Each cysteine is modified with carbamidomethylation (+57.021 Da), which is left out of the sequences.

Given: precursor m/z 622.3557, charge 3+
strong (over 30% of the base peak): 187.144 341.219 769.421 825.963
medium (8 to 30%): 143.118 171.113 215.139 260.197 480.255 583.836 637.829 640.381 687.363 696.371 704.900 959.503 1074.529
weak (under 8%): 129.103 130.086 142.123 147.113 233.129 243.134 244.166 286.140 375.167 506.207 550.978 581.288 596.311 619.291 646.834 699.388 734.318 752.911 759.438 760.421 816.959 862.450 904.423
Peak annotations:
m/z 147.113: y1
m/z 260.197: y2
m/z 583.836: y11²⁺
m/z 640.381: y12²⁺
m/z 704.900: y13²⁺
m/z 769.421: y14²⁺
m/z 825.963: y15²⁺
m/z 550.978: y15³⁺
m/z 215.139: b2
m/z 699.388: b6
m/z 129.103: y1-H2O
m/z 130.086: y1-NH3
m/z 760.421: y14-H2O²⁺
m/z 816.959: y15-H2O²⁺
m/z 187.144: a2
m/z 243.134: internal-LE
Candidates:
* TILEELGARGHEVTVLK | fairly confident, 90%
PTMs: none | Monoisotopic mass: 1864.0418 Da | Precursor mass error: +1.9 ppm | Bonds covered: 7 of 16 | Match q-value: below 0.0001
Another precursor seems to contribute: GLDPYNMLPPK (2+, m/z 622.82): b2 171.113, y2 244.166, b3 286.140, y3 341.219, y7 862.450, b8 904.423, y8 959.503, y9 1074.529

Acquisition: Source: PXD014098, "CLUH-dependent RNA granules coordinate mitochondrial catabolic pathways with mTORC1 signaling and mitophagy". The origin of the sample is Mus musculus. Proteins were cut into peptides with trypsin. Fragmentation: HCD; instrument: Q Exactive.